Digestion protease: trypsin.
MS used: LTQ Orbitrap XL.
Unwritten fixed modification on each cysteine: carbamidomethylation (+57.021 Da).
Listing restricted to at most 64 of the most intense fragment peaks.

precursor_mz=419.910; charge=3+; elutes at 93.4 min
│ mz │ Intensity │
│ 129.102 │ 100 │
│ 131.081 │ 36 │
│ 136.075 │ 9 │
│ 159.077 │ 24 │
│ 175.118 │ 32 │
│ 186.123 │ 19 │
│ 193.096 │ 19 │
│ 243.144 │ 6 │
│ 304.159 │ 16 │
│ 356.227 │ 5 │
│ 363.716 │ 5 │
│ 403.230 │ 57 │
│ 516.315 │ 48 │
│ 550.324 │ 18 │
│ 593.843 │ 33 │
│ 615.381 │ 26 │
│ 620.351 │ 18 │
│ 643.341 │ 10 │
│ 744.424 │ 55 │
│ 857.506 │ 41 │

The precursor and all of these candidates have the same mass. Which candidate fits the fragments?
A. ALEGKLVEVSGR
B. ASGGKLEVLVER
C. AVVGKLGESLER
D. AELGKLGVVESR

Option B. Matched b and y ions per candidate: 3 for A, 11 for B, 3 for C and 2 for D.

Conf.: firm
Marked peaks: a2 = 131.081, b2 = 159.077, y1 = 175.118, int GK = 186.123, int GGK = 243.144, y2 = 304.159, int GGKL = 356.227, y3 = 403.230, y4 = 516.315, y10++ = 550.324, y11++ = 593.843, y5 = 615.381, b7 = 643.341, y6 = 744.424, y7 = 857.506